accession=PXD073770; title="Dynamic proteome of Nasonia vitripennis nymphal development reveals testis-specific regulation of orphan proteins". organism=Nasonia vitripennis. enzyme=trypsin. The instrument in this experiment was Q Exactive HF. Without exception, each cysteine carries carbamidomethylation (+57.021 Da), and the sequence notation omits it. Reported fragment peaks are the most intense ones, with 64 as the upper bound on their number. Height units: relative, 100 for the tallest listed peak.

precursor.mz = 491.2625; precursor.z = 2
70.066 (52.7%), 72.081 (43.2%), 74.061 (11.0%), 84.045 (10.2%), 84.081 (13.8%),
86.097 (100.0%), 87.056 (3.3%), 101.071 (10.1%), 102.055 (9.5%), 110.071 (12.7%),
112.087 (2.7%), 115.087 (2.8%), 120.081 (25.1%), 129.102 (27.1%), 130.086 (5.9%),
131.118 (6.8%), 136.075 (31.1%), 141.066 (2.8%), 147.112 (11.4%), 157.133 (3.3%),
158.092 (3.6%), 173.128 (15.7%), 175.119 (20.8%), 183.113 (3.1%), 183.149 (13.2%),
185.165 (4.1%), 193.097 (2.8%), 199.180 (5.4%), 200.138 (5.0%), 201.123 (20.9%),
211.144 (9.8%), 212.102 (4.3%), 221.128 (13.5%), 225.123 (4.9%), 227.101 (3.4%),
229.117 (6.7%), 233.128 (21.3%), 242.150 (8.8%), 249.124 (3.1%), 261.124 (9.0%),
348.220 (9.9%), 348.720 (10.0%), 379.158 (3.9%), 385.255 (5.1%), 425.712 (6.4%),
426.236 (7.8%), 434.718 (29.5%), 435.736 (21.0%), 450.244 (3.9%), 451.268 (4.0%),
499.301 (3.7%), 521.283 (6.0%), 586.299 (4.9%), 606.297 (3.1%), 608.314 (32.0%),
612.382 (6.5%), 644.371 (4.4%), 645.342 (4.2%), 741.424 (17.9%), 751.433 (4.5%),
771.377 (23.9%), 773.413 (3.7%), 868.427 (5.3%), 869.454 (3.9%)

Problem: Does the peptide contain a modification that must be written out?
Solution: No modifications to list.

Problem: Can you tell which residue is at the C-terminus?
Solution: Arginine, symbol R.

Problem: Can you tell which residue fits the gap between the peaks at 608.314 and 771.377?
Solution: The gap comes to 163.063. The residue that fits is tyrosine (Y), residue mass 163.063.

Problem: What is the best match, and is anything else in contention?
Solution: LPYSAFQR [secure, 99%]

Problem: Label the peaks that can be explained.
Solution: 175.119 is y1, 450.244 is y3, 521.283 is y4, 608.314 is y5, 771.377 is y6, 868.427 is y7, 434.718 is y7^2, 211.144 is b2, 158.092 is y1-NH3, 425.712 is y7-H2O^2, 183.149 is a2, 233.128 is internal-PY-CO, 261.124 is internal-PY, 70.066 is Imm-P, 84.045 is Imm-Q-NH3, 86.097 is Imm-L/I, 101.071 is Imm-Q, 112.087 is Imm-R-NH3, 120.081 is Imm-F, 136.075 is Imm-Y
Probable second peptide in the scan: IQELNPLR/2 at m/z 491.79, with 242.150 is b2, 385.255 is y3, 499.301 is y4, 612.382 is y5, 741.424 is y6